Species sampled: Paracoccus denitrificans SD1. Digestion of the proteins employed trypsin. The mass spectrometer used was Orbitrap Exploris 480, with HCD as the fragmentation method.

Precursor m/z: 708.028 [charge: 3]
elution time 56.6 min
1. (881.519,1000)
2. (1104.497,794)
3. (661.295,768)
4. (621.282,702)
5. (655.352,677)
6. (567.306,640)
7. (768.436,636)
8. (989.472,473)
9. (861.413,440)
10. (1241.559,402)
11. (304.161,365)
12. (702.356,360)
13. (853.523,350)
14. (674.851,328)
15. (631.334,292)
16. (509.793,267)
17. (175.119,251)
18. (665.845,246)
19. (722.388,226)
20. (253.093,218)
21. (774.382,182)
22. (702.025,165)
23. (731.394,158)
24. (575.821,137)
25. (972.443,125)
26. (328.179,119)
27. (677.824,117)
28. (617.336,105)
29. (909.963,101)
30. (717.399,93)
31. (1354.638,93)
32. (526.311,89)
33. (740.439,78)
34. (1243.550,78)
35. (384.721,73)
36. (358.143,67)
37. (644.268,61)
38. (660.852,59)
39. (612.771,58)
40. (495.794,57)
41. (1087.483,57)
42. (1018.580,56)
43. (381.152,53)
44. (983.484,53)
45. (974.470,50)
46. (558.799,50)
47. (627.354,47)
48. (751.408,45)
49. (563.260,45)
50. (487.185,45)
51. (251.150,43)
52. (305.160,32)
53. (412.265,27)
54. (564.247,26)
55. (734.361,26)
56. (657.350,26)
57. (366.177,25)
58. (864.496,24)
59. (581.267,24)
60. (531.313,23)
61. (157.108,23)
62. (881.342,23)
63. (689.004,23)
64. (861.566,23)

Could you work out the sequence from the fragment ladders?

The precursor at m/z 708.028 with charge 3+ has a neutral mass of 2121.062 Da.

The y series goes from the C-terminus, and its starting value is water plus a proton (19.018):
y1 175.119: +156.101 = R
y2 304.161: +129.042 = E
y4 564.247: +260.086 = a mass that would fit E + M
y5 661.295: +97.048 = P
y6 774.382: +113.087 = L/I
y7 861.413: +87.031 = S
y8 989.472: +128.059 = Q
y9 1104.497: +115.025 = D
y10 1241.559: +137.062 = H
y11 1354.638: +113.079 = L/I
Difference between MH+ and the last y ion: 767.43 = a gap (residues unknown)

Beginning at a proton (1.007), read the b ions from the N-terminus:
b(n) 412.265: +411.258 = a gap (residues unknown)
b(n) 526.311: +114.046 = N
b(n) 655.352: +129.041 = E
b(n) 768.436: +113.084 = L/I
b(n) 881.519: +113.083 = L/I
b(n) 1018.580: +137.061 = H

Sequence with mass gaps: [411.258]NELLHDQSLP[260.086]ER. L stands for leucine or isoleucine, which have the same mass.

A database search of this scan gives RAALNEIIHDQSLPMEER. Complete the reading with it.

The gap of 411.258 is RAAL, calculated 411.259.
The gap of 260.086 is ME, calculated 260.083.
Calculated mass 2121.064 Da; observed 2121.062 Da.

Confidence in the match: 99%
Matched peaks:
* 175.119 = y1
* 304.161 = y2
* 564.247 = y4
* 661.295 = y5
* 774.382 = y6
* 861.413 = y7
* 989.472 = y8
* 1104.497 = y9
* 1241.559 = y10
* 621.282 = y10^2
* 1354.638 = y11
* 677.824 = y11^2
* 734.361 = y12^2
* 983.484 = y17^2
* 412.265 = b4
* 526.311 = b5
* 655.352 = b6
* 328.179 = b6^2
* 768.436 = b7
* 384.721 = b7^2
* 881.519 = b8
* 1018.580 = b9
* 509.793 = b9^2
* 567.306 = b10^2
* 631.334 = b11^2
* 674.851 = b12^2
* 731.394 = b13^2
* 909.963 = b16^2
* 157.108 = y1-H2O
* 644.268 = y5-NH3
* 972.443 = y8-NH3
* 612.771 = y10-NH3^2
* 751.408 = b7-NH3
* 864.496 = b8-NH3
* 665.845 = b12-H2O^2
* 722.388 = b13-H2O^2
* 627.354 = a6
* 740.439 = a7
* 853.523 = a8
* 702.025 = precursor-H2O^3
* 702.356 = precursor-NH3^3
* 251.150 = IH internal
* 253.093 = HD internal
* 358.143 = PME internal
* 366.177 = IHD internal
* 381.152 = HDQ internal
* 487.185 = PMEE internal